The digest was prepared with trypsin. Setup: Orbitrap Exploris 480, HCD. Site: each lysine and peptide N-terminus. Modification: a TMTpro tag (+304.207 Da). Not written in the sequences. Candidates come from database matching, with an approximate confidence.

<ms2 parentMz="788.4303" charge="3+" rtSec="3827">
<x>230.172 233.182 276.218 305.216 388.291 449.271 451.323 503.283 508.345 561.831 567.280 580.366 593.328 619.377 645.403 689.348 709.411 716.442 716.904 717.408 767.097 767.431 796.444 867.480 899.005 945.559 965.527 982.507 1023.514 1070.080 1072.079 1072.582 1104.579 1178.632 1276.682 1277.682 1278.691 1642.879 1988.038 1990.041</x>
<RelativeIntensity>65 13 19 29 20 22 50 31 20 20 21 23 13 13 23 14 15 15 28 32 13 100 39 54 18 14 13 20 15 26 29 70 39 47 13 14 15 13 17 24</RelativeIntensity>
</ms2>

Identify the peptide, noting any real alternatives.
M(+15.99)DGEKPVDASEEK [confident, 99%]

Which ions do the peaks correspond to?
451.32 [y1+], 580.37 [y2+], 709.41 [y3+], 796.44 [y4+], 867.48 [y5+], 982.51 [y6+], 1178.63 [y8+], 899.01 [y11++], 567.28 [b2+], 593.33 [b5++], 503.28 [b2-CH4SO+], 689.35 [b4-CH4SO+], 767.10 [precursor-CH4SO+++], 619.38 [int(GEK)], 305.22 [intact tag]

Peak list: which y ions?
y1, y2, y3, y4, y5, y6, y8 and y11.

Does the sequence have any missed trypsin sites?
None present.